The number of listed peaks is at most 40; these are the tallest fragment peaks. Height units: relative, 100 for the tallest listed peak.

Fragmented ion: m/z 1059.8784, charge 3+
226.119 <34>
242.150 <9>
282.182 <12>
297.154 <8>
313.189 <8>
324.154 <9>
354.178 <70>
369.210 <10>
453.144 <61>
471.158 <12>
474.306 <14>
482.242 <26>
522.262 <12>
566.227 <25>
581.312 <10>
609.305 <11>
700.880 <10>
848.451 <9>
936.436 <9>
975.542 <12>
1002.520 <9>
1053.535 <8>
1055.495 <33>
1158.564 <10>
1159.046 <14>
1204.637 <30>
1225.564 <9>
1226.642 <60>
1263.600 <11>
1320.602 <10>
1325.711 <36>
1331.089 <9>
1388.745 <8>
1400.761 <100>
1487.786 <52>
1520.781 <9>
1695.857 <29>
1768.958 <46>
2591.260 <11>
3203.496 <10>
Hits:
  QLYC[+57.0215]YEVVPQQPALSPVTQC[+57.0215]VLESVLR with an M+1 precursor: good
Chemical formula: C141H226N36O43S2; Theoretical neutral mass: 3175.6046 Da; From protein: Coronin-7 (CORO7, P57737); Precursor neutral mass: 3176.613 Da (M+1 peak); Residues the ladder does not order: Q1-L2, Y3-V8, P9-Q11, P12-L14, P16-V17, T18-Q19, C20-E23, S24-R27
Annotated peaks:
ion	m/z
b2	242.15
PAL internal	282.18
QPA internal	297.15
PQQ internal	354.18
C[+57.0215]YE internal	453.14
y4	474.31
y12++	700.88
y8	975.54
precursor-H2O+++	1053.54
b8	1055.50
y10	1204.64
y12	1400.76
y13	1487.79
y16	1768.96

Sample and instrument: Sample species: Homo sapiens. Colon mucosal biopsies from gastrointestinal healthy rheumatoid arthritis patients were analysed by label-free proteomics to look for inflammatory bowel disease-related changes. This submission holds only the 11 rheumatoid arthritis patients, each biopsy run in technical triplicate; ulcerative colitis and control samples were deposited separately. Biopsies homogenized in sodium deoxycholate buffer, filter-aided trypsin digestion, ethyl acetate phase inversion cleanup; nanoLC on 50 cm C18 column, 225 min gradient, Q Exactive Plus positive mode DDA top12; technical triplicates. Experimental condition: material: colon mucosa biopsy; clinical group: rheumatoid arthritis, gastrointestinal healthy; method: label-free LC-MS/MS, Q Exactive Plus, positive DDA. The protease here was trypsin. For these spectra the fragmentation method was HCD.